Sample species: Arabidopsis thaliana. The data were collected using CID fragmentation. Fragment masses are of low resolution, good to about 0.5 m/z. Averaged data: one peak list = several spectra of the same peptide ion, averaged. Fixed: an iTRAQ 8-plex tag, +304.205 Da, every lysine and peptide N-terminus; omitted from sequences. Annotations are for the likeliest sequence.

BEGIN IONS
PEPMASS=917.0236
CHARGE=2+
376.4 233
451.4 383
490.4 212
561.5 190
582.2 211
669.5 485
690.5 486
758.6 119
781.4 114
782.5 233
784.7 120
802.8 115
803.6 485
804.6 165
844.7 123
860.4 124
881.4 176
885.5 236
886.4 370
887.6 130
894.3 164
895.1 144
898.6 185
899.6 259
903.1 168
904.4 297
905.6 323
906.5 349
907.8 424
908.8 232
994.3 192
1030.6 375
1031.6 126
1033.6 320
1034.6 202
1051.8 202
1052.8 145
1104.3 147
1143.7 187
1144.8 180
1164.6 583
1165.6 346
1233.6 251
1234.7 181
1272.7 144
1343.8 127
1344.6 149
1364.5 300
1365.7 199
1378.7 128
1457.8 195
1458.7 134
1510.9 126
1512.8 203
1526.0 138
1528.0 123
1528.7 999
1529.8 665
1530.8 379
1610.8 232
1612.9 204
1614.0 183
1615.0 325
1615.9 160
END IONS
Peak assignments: y1 (451.4), y3 (669.5), y4 (782.5), y6 (1030.6), y7 (1143.7), y8 (1272.7), y9 (1343.8), y10 (1457.8), b1 (376.4), b2 (490.4), b3 (561.5), b4 (690.5), b5 (803.6), b7 (1051.8), b8 (1164.6), b7-H2O (1033.6), precursor-H2O++ (907.8), b5 isotope (804.6), y6 isotope (1031.6), b7 isotope (1052.8), b8 isotope (1165.6), y10 isotope (1458.7)
Peptide: ANAELTFLSMK
Probability: 99%
Chemical formula: C68[13C]14H137N19[15N]2O23S; Monoisotopic mass: 1832.0327 Da; Intensity explained: 39%; Order not fixed by the main ion series: T6-F7, S9-M10